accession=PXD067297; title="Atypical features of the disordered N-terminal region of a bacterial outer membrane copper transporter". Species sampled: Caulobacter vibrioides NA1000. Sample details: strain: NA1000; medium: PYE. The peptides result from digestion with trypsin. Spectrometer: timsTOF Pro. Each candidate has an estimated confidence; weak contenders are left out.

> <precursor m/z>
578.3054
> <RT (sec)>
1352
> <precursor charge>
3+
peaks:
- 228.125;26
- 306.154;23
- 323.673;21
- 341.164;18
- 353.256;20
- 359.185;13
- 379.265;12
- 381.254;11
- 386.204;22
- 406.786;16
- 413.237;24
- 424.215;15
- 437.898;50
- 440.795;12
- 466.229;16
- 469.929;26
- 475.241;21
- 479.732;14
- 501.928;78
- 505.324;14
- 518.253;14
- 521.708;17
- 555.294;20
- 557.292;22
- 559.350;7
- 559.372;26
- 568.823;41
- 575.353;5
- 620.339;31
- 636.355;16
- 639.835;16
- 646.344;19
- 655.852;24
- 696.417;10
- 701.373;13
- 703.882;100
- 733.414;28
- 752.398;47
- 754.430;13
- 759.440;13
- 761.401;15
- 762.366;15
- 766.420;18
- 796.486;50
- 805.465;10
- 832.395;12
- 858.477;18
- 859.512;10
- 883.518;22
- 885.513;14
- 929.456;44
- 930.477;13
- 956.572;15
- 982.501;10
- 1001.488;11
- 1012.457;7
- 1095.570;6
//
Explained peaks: y6 = 646.344; y6(2+) = 323.673; y8 +AD = 832.395; y9 +P = 929.456; y11(2+) +LA = 557.292; y14(2+) +PPV = 703.882; y15(2+) +P = 752.398; b5 = 424.215; b7 +PV = 620.339; b8 +L = 733.414; y10-H2O = 982.501; y11-H2O = 1095.570; b10-H2O = 883.518; int(PHA) = 306.154; int(PPPVLA) = 575.353
Candidates:
* ASAPPPVLAPADPHAGHK | good, 90%
Formula: C78H121N23O22
Calculated mass: 1731.9057 Da
Precursor error: -6.5 ppm
Cleavages seen: 8 of 17
From protein: Copper resistance protein B (CCNA_01016, A0A0H3C699)
Protein positions: 36-53
Neutral mass: 1731.894 Da
Specificity: one end was not made by the enzyme
Stretches of unproven order: A1-A3, P6-V7, A11-D12, P13-K18